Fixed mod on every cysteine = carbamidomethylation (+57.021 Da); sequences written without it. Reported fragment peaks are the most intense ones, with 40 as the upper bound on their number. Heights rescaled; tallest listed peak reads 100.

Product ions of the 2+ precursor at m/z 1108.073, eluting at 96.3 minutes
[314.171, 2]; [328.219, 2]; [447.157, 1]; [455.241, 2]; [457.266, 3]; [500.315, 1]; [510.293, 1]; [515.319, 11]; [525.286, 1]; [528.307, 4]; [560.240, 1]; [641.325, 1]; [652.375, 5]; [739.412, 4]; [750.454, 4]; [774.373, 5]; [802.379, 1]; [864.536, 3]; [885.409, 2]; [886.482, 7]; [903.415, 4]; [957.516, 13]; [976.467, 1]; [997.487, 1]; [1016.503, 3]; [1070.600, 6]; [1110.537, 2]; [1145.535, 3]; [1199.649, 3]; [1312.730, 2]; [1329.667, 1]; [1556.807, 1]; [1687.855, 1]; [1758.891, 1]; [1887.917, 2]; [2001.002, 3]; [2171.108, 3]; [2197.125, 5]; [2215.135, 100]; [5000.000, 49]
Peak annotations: LEA internal = 314.171, b3 = 328.219, EAMD internal = 447.157, b4 = 457.266, b5-H2O = 510.293, y5 = 515.319, b5 = 528.307, b6-H2O = 641.325, y6 = 652.375, y7 = 739.412, b7 = 774.373, b8-H2O = 885.409, y8 = 886.482, b8 = 903.415, y9 = 957.516, b9 = 1016.503, y10 = 1070.600, b10 = 1145.535, y11 = 1199.649, y12 = 1312.730, b12 = 1329.667, y14 = 1556.807, y15 = 1687.855, y16 = 1758.891, y17 = 1887.917, y18 = 2001.002, p = 2215.135
Top hit: TLLEAMDELEIAFSHPLASK (confidence 99%)
Modifications: none
Monoisotopic mass: 2214.1242 Da
Share of listed intensity explained: 72%
Precursor neutral mass: 2214.131 Da
Residues whose order the peaks leave open: T1-L2, P16-K20

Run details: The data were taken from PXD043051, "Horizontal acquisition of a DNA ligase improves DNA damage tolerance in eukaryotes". The sample is from Adineta vaga. Experimental condition: material: whole animal soluble protein extract. Proteolysis: trypsin. Acquisition was done on timsTOF Pro.